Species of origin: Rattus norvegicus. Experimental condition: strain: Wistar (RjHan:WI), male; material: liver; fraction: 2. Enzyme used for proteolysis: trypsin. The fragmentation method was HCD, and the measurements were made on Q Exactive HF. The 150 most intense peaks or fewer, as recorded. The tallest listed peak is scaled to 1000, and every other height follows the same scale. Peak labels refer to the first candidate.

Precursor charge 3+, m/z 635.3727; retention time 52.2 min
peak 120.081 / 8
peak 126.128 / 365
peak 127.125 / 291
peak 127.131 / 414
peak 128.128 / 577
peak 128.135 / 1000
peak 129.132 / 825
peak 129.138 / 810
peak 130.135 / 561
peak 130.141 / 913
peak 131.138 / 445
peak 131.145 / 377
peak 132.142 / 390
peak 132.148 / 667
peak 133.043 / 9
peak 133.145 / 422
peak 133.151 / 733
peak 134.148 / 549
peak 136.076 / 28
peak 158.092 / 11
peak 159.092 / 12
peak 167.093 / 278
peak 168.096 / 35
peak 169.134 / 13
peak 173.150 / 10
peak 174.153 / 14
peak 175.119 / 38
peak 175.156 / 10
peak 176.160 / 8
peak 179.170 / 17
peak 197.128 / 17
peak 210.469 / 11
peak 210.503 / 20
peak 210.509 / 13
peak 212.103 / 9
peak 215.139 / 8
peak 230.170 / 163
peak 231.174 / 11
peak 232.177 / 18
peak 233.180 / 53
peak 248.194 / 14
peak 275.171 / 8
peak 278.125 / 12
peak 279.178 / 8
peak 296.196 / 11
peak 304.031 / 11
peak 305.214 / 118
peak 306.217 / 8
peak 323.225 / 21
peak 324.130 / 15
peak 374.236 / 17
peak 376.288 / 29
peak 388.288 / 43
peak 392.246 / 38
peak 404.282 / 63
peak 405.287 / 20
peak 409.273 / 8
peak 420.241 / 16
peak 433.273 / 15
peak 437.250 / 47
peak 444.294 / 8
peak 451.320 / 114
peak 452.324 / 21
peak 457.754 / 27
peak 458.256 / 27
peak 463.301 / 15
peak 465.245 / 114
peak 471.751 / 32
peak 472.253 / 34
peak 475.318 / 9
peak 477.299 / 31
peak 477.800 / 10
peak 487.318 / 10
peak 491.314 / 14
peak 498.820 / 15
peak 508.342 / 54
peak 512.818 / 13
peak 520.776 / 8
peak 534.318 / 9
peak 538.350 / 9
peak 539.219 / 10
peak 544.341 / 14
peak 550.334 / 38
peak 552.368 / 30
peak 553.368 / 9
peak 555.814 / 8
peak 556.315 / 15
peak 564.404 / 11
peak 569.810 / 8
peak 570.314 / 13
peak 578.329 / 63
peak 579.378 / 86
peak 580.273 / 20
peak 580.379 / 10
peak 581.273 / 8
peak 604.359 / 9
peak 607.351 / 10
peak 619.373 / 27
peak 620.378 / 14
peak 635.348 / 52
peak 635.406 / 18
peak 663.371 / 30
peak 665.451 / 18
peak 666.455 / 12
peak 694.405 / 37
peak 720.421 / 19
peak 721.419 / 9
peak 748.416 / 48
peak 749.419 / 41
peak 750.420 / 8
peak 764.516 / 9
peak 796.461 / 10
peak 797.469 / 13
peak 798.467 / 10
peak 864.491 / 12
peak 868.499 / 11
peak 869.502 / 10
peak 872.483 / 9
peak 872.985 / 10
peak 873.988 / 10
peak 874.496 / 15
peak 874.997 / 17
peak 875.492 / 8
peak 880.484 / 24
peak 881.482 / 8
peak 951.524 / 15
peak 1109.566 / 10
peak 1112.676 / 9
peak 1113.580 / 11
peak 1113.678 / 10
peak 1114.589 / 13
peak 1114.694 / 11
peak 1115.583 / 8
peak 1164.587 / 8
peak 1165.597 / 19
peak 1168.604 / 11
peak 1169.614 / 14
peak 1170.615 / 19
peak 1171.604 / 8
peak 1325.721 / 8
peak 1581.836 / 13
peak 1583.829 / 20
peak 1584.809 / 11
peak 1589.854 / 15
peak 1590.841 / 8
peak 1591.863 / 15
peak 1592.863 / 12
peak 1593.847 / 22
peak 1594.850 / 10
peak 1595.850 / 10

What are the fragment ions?
126.128 [tag reporter]; 127.125 [tag reporter]; 127.131 [tag reporter]; 128.128 [tag reporter]; 128.135 [tag reporter]; 129.132 [tag reporter]; 129.138 [tag reporter]; 130.135 [tag reporter]; 130.141 [tag reporter]; 131.138 [tag reporter]; 131.145 [tag reporter]; 132.142 [tag reporter]; 132.148 [tag reporter]; 133.145 [tag reporter]; 133.151 [tag reporter]; 134.148 [tag reporter]; 159.092 [immonium W]; 305.214 [tag ion]; 306.217 [tag ion M+1]; 392.246 [b1]; 451.320 [y1]; 452.324 [y1 M+1]; 477.299 [b3²⁺]; 477.800 [b3²⁺ M+1]; 491.314 [y2-NH3]; 508.342 [y2]; 512.818 [b4²⁺]; 579.378 [y3]; 580.379 [y3 M+1]; 663.371 [b6²⁺]; 694.405 [y4]; 748.416 [y8-NH3²⁺]; 880.484 [y5]; 881.482 [y5 M+1]; 951.524 [y6]

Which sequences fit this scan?
[TMTpro]-SK[TMTpro]EAWDAGK[TMTpro] (prob. 99%)

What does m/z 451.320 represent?
For m/z 451.320, the assignment is y1: the last residue (K), charge 1+.

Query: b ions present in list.
b1, b3, b4 and b6.